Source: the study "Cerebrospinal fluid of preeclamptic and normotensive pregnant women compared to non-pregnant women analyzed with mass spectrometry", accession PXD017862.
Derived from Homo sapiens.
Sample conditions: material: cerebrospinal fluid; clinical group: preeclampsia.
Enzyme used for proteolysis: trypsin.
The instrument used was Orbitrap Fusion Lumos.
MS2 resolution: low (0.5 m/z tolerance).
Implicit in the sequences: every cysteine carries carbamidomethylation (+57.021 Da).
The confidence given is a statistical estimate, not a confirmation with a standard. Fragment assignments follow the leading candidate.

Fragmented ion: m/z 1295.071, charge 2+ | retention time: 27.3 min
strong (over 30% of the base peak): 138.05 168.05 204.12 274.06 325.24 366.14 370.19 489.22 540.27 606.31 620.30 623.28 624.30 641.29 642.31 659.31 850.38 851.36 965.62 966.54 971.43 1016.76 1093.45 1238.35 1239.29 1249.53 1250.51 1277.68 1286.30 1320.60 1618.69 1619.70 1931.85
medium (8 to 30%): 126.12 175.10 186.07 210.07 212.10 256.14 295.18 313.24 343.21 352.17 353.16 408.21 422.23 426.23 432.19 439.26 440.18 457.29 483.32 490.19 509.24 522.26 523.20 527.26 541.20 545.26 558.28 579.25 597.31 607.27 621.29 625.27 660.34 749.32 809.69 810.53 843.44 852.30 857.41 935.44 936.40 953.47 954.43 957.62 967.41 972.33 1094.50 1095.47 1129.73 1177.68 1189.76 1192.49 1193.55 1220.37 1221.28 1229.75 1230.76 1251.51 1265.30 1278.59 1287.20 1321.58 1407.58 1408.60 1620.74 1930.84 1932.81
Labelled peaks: [(175.10, "y1"), (212.10, "b2"), (352.17, "b4-H2O"), (353.16, "b4-NH3"), (370.19, "b4"), (432.19, "y3"), (439.26, "b5-H2O"), (457.29, "b5"), (489.22, "y4"), (490.19, "y4 iso1"), (540.27, "b6-H2O"), (558.28, "b6"), (620.30, "y5"), (621.29, "y5 iso1"), (641.29, "b7-H2O"), (659.31, "b7"), (660.34, "b7 iso1"), (749.32, "y6"), (843.44, "b9"), (850.38, "y7"), (851.36, "y7 iso1"), (953.47, "b10-H2O"), (954.43, "b10-NH3"), (971.43, "b10"), (972.33, "b10 iso1"), (1016.76, "y19^2"), (1093.45, "y9"), (1094.50, "y9 iso1"), (1189.76, "y23^2"), (1192.49, "y10"), (1193.55, "y10 iso1"), (1238.35, "y24^2"), (1249.53, "y11"), (1250.51, "y11 iso1"), (1286.30, "precursor-H2O^2"), (1320.60, "y12"), (1321.58, "y12 iso1"), (1407.58, "y13"), (1408.60, "y13 iso1"), (1618.69, "y15"), (1619.70, "y15 iso1"), (1930.84, "y18"), (1931.85, "y18 iso1")]
Putative IDs:
#1 NPGTSTTPSQPNSAGVQDTEMGPCR	firm
Molecular formula: C102H165N33O42S2 | Explained intensity: 49% | Bond coverage: 19 of 24 | From protein: Insulin-like growth factor-binding protein 6 (IGFBP6, P24592) | Order taken from the database: G3-T4, P8-S9, P11-N12, Q17-D18, P23-C24